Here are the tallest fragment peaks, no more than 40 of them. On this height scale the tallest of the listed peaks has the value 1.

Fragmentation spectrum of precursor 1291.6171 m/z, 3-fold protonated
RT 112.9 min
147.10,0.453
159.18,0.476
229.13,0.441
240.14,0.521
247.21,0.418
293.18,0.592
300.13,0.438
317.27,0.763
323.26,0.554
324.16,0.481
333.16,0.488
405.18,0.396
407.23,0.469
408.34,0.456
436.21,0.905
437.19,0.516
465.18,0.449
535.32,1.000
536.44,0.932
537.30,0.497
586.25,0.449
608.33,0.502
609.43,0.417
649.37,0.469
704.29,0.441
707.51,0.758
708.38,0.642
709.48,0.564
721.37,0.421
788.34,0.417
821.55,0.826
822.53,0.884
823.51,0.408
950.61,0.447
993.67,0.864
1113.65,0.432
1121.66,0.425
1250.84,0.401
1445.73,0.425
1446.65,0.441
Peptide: unidentified
Precursor neutral mass: 3871.829 Da

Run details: Digested with trypsin. Acquired with HCD fragmentation. Expect fragment mass errors of up to 0.5 m/z.